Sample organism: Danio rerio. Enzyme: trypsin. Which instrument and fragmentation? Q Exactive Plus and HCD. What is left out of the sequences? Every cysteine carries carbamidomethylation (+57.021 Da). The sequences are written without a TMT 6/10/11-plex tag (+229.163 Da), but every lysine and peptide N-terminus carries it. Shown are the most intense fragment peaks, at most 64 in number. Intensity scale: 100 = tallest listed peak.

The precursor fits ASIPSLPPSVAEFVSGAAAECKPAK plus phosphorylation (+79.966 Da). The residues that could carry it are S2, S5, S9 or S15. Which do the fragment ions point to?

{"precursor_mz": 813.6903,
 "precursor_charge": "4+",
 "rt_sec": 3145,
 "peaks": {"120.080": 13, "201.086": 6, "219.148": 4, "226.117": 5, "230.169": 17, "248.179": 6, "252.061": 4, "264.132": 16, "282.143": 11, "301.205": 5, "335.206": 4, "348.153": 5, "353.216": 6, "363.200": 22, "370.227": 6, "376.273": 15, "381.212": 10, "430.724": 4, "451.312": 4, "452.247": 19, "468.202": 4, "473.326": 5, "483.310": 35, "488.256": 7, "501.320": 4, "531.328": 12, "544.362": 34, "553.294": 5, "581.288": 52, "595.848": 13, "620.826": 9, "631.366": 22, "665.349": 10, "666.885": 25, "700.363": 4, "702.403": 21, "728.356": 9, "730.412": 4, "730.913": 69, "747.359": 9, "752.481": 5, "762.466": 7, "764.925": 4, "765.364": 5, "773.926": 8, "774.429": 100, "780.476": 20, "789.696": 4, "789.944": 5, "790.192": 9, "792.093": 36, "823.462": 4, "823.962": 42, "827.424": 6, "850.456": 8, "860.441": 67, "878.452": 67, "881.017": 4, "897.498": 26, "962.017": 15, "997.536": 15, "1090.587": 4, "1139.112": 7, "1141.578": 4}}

A fit to b2 at 468.202 and b3 at 581.288 is obtained with S2 and not with S5. S2 fits b3 at 581.288, y19³⁺ at 792.093 and b6 at 878.452; the alternative, S9, fails to. Fits S2, not S15: b3 at 581.288, y11²⁺ at 774.429 and b6 at 878.452. The answer is S2, corresponding to AS(ph)IPSLPPSVAEFVSGAAAECKPAK.

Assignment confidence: 0.99
Peak identities:
* 120.080 = imm. F
* 201.086 = internal AE
* 230.169 = whole tag
* 264.132 = internal PPS-H2O
* 282.143 = internal PPS
* 301.205 = b1
* 348.153 = internal AEF
* 370.227 = b2-H3PO4
* 376.273 = y1
* 381.212 = internal PPSV
* 451.312 = y4²⁺
* 452.247 = internal PPSVA
* 468.202 = b2
* 483.310 = b3-H3PO4
* 531.328 = y5²⁺
* 544.362 = y3
* 553.294 = a3
* 581.288 = b3
* 595.848 = y6²⁺
* 631.366 = y7²⁺
* 666.885 = y8²⁺
* 702.403 = y9²⁺
* 730.913 = y10²⁺
* 747.359 = b5-H2O
* 765.364 = b5
* 774.429 = y11²⁺
* 780.476 = b6-H3PO4
* 792.093 = y19³⁺
* 823.962 = y12²⁺
* 850.456 = a6
* 860.441 = b6-H2O
* 878.452 = b6
* 897.498 = y13²⁺
* 962.017 = y14²⁺
* 997.536 = y15²⁺
* 1090.587 = y17²⁺
* 1139.112 = y18²⁺
* 1141.578 = b9-H2O